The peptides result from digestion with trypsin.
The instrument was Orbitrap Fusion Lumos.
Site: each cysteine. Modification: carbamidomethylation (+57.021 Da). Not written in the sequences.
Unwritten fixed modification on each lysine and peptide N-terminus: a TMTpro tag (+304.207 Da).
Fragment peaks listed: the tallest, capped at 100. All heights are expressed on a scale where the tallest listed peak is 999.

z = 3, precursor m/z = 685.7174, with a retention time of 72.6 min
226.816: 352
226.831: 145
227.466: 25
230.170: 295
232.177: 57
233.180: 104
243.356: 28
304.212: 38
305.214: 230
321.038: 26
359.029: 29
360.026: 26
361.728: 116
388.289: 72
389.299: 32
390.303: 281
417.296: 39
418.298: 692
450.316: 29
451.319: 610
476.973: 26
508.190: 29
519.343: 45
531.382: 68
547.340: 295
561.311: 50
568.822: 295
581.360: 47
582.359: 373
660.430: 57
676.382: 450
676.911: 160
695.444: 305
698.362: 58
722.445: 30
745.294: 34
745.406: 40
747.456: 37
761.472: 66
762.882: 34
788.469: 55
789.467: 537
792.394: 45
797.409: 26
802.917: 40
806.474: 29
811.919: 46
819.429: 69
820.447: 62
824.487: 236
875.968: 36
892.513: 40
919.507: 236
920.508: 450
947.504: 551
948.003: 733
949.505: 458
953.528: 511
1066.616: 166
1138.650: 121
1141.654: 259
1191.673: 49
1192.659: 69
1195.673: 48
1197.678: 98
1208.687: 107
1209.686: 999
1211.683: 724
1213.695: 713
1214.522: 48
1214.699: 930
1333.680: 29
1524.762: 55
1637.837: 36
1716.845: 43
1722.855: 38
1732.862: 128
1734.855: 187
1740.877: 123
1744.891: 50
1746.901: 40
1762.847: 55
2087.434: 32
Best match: LIESGDWLDRDK, 99%
Mods: only the fixed ones
Elemental formula: C79[13C]14H149N19[15N]4O28
Matched intensity: 20%
Bond coverage: 8 of 11
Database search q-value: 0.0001
Observed mass: 2054.130 Da
Stretches of unproven order: G5-D6, W7-D9
Assignments:
305.21  intact tag
361.73  y3++
390.30  a1
418.30  b1
451.32  y1
531.38  b2
568.82  y6++
660.43  b3
698.36  y9++
722.45  y3
745.41  b10++
747.46  b4
762.88  y10++
802.92  b11++
819.43  y11++
820.45  y4-NH3
919.51  b6
1333.68  b9
1524.76  y10
1637.84  y11